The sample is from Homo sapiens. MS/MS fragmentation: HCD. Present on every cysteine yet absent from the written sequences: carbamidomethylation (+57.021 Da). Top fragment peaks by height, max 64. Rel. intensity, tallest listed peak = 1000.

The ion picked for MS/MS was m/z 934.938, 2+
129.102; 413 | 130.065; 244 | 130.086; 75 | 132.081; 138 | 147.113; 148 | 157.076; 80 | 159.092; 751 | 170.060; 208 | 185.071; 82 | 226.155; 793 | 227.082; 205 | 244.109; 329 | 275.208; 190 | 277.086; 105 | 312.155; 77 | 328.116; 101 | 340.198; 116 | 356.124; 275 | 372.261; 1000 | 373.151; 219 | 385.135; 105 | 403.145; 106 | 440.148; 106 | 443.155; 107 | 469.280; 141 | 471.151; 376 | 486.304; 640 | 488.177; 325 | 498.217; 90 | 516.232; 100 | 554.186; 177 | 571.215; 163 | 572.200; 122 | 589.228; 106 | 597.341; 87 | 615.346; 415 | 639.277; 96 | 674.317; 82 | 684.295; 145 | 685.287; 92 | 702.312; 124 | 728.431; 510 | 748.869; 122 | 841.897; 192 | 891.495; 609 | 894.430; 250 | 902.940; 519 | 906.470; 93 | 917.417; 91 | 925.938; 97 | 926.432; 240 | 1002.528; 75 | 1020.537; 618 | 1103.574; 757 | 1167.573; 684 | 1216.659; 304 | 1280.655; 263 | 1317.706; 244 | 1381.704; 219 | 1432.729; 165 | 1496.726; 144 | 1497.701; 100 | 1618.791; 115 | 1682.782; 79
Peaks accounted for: y1 +K (147.11) | y2 +K (275.21) | y3 +P (372.26) | y4 +N (486.30) | y5 +E (615.35) | y6 +L (728.43) | y7 +Y (891.50) | y8 +E (1020.54) | y9 +M[Oxidation] (1167.57) | y10 +L (1280.66) | y11 +T (1381.70) | y12 +D (1496.73) | y12 2+ (748.87) | y14 +GE (1682.78) | y14 2+ (841.90) | b2 +WG (244.11) | b3 +E (373.15) | b4 +D (488.18) | b5 +T (589.23) | b6 +L (702.31) | y1-H2O (129.10) | y1-NH3 (130.09) | y4-NH3 (469.28) | y5-H2O (597.34) | y8-H2O (1002.53) | y9-CH4SO (1103.57) | y10-CH4SO (1216.66) | y11-CH4SO (1317.71) | y12-CH4SO (1432.73) | y14-CH4SO (1618.79) | b5-H2O (571.22) | b6-H2O (684.30) | a6 (674.32) | precursor-CH4SO 2+ (902.94) | precursor-H2O 2+ (925.94) | precursor-NH3 2+ (926.43) | internal PK (226.16) | internal M[Oxidation]E (277.09) | internal NPK (340.20) | internal GEDT (403.15) | internal M[Oxidation]EY (440.15) | imm W (159.09)
Peptide call: WGEDTLM[Oxidation]EYLENPKK
P(correct): 0.99
Other possibilities: -
Elemental formula: C83H125N19O28S | Share of listed intensity explained: 80% | Bonds covered: 14 of 14 | Protein: Cytochrome c (CYCS, P99999) | Residues: 60-74 | Neutral mass: 1867.861 Da | Residues whose order the peaks leave open: none